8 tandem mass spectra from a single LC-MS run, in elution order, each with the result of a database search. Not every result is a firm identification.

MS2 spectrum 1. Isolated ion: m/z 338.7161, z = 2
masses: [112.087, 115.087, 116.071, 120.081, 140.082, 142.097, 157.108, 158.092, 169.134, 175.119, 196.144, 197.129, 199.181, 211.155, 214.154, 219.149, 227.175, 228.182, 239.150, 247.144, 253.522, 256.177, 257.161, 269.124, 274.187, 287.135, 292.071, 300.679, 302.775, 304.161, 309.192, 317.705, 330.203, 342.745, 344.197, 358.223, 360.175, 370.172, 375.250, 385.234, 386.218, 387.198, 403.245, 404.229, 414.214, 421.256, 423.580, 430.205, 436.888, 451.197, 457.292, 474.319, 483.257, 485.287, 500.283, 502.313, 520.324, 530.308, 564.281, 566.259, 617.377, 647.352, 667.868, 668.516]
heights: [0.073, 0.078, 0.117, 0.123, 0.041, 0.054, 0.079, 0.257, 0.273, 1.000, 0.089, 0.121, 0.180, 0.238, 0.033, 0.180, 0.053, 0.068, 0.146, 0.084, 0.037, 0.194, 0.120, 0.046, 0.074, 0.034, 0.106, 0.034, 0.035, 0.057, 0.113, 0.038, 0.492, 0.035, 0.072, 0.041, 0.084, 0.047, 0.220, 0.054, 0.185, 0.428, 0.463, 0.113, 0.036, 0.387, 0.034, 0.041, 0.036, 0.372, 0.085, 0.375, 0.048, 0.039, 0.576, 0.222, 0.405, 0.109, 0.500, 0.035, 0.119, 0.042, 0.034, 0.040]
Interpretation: no peptide assigned
Precursor neutral mass: 675.418 Da

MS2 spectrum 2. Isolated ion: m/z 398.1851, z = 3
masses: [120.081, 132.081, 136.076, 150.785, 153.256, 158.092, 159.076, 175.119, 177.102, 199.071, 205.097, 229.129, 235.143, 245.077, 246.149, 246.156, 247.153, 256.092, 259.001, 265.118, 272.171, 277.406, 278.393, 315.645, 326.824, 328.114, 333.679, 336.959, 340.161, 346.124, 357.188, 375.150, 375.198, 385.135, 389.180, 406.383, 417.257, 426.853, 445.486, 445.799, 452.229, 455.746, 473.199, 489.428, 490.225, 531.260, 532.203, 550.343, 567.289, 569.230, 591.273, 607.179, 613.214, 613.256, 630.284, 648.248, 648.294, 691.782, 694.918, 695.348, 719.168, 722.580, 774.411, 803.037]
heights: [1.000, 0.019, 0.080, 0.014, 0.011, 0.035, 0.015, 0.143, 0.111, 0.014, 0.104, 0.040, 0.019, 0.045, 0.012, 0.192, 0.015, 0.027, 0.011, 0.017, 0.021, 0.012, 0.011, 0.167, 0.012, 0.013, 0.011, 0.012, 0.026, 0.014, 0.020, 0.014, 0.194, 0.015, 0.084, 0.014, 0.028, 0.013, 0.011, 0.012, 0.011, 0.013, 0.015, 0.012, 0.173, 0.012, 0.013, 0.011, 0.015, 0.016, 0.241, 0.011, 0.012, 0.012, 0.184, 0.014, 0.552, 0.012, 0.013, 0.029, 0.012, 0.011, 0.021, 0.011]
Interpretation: not identified
Precursor neutral mass: 1191.533 Da

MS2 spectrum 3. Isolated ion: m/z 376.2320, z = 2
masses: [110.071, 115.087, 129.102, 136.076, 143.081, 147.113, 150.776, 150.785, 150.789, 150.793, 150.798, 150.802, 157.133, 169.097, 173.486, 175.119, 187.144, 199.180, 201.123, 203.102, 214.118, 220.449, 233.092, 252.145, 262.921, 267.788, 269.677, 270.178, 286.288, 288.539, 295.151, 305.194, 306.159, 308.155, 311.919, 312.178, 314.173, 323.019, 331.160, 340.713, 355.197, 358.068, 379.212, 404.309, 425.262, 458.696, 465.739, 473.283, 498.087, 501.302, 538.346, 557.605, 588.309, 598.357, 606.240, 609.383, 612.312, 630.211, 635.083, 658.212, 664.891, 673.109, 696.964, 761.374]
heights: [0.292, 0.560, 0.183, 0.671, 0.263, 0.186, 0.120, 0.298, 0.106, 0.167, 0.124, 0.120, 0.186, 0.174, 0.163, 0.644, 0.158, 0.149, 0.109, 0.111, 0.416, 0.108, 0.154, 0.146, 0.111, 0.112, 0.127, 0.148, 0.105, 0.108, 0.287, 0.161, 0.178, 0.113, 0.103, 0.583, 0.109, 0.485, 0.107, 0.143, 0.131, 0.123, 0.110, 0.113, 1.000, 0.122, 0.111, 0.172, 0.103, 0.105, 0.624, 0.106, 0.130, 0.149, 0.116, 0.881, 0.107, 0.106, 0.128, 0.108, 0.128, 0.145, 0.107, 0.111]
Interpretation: AAALIHR, highly likely, 95%
Modified residues: none
Precursor neutral mass: 750.449 Da
Fragment annotation:
* 110.071 = imm. H
* 115.087 = a2
* 143.081 = b2
* 175.119 = y1
* 214.118 = b3
* 269.677 = y4(2+)
* 295.151 = y2-NH3
* 305.194 = y5(2+)
* 312.178 = y2
* 340.713 = y6(2+)
* 425.262 = y3
* 538.346 = y4
* 609.383 = y5

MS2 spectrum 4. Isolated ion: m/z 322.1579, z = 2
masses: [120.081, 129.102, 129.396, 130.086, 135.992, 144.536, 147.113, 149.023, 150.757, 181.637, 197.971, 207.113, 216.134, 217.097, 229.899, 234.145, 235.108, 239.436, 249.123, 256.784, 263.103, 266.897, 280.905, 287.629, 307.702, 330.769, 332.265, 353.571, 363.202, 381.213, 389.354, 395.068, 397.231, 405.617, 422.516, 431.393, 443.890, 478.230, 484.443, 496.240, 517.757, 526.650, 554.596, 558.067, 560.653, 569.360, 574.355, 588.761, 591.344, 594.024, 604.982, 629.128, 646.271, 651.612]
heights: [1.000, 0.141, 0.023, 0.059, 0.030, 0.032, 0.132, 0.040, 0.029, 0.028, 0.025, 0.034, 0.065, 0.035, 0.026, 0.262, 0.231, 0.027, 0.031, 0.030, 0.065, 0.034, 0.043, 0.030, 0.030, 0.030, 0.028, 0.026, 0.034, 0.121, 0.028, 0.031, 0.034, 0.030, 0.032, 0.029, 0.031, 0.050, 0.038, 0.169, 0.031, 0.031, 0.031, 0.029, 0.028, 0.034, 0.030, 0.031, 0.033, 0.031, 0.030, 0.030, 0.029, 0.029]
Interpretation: none found
Precursor neutral mass: 642.301 Da

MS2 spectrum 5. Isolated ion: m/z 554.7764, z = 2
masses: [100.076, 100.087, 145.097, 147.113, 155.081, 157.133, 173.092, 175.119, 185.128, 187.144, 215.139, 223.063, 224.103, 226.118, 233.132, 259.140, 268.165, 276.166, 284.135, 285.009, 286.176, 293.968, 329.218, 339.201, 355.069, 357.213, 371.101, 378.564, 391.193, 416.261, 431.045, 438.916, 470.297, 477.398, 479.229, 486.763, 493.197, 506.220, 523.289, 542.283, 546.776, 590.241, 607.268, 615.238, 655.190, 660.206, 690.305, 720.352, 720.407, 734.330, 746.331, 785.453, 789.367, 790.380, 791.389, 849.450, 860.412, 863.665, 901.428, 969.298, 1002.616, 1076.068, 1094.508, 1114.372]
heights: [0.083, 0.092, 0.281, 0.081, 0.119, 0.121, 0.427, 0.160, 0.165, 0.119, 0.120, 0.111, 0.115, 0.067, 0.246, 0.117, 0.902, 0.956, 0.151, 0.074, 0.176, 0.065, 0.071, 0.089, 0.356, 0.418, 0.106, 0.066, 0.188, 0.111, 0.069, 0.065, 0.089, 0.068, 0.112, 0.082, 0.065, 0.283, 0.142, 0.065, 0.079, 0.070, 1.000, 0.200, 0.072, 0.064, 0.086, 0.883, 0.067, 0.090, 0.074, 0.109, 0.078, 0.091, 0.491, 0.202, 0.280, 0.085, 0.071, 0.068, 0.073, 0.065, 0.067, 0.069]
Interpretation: no peptide assigned
Precursor neutral mass: 1107.538 Da

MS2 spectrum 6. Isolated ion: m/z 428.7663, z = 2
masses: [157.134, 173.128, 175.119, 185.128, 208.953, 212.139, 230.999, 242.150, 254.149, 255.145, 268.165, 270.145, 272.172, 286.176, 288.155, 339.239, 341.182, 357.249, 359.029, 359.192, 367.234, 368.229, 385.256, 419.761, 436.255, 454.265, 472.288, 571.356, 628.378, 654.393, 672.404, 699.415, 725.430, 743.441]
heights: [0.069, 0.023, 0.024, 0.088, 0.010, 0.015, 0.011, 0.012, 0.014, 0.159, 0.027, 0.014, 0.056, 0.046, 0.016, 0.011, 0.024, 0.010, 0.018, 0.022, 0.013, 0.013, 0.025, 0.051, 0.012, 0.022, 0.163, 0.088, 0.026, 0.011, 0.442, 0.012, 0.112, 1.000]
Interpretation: unassigned
Precursor neutral mass: 855.518 Da

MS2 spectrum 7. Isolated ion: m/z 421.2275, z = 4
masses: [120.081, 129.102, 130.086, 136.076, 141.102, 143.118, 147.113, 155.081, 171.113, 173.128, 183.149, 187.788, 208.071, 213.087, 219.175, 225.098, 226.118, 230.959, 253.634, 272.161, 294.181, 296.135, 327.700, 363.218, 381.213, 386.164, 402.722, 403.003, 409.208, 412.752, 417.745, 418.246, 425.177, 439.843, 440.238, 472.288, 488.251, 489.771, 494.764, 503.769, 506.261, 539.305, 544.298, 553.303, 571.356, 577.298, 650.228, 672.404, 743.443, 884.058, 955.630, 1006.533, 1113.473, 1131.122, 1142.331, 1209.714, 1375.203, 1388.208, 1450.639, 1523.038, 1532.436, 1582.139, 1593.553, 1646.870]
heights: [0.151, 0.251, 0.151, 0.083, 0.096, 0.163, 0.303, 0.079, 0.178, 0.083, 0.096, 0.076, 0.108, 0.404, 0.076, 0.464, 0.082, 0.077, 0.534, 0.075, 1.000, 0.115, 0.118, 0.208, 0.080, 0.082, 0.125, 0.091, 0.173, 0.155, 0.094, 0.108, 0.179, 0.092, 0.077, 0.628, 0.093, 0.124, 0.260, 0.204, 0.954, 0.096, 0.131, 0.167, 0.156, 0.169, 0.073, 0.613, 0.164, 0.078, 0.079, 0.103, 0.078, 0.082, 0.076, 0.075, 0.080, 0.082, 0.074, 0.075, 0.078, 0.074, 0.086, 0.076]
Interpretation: no confident match
Precursor neutral mass: 1680.881 Da

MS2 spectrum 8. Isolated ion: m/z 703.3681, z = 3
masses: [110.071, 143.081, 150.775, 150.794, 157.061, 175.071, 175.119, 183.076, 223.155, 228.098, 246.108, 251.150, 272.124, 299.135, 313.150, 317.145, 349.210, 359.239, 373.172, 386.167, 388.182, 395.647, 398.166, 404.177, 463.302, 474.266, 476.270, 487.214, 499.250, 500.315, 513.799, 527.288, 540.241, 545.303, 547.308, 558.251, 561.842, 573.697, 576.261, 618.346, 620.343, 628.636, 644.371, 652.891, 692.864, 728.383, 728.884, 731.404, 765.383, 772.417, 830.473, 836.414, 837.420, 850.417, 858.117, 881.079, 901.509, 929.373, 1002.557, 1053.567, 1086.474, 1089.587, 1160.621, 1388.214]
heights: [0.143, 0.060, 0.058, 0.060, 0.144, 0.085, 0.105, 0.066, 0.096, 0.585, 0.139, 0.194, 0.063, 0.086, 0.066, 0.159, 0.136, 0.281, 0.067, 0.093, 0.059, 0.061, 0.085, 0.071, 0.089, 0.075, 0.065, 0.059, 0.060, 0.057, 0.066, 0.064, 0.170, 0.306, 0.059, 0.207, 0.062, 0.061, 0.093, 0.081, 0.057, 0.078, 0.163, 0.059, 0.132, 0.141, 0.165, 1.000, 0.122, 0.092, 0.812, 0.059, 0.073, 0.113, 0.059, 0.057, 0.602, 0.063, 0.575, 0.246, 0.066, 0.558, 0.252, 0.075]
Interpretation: unassigned
Precursor neutral mass: 2107.082 Da
Part of the spectrum fits: HLVIPHLGASTEEAEDNSAAM(ox)AAETVK (4+), giving b2 251.150, b4 463.302, y4 476.270, y5 547.308, y6 618.346, y7 765.383, y8 836.414

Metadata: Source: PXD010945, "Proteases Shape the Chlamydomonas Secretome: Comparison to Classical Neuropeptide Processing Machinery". Organism(s): Chlamydomonas reinhardtii. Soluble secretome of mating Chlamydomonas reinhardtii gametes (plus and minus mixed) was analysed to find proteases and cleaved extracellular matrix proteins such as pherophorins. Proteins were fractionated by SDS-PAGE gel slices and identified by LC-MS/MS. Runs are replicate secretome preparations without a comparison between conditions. Recorded for this sample: material: soluble secretome of mating gametes; extract: SDS-PAGE gel slice, tryptic digest. Proteins were subjected to digestion with trypsin. Source instrument: Orbitrap Fusion.